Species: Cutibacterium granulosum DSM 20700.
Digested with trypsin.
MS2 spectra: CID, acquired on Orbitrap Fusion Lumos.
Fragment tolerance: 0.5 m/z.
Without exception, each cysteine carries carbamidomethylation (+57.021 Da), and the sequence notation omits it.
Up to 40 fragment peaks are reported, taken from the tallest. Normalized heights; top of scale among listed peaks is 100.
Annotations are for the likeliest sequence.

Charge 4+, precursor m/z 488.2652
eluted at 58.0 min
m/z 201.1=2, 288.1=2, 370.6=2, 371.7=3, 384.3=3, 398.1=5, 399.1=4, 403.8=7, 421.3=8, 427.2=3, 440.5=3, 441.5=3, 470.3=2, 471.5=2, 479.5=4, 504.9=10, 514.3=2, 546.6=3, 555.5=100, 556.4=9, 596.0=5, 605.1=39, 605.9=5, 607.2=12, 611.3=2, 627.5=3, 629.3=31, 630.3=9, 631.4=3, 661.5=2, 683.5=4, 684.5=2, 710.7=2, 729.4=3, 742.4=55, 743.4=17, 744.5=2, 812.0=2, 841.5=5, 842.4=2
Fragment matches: y10^2 at 555.5, b7 at 742.4, y11^2 at 605.1, b6 at 629.3, b7 iso1 at 743.4, y17^3 at 607.2, y9^2 at 504.9, b6 iso1 at 630.3, b8^2 at 421.3, b8 at 841.5, b4 at 427.2, y12^2 at 661.5, b6-H2O at 611.3, b8 iso1 at 842.4, b5 at 514.3
Suggested sequence: MPVVSDLVTELAGKEPHK [0.99]
Elemental formula: C86H144N22O27S; Calculated mass: 1949.0292 Da; Precursor mass error: +1.3 ppm; Share of listed intensity explained: 78%; Protein: Chaperone protein DnaK (dnaK, U1FCX6); Position in protein: 318-335; Precursor neutral mass: 1949.032 Da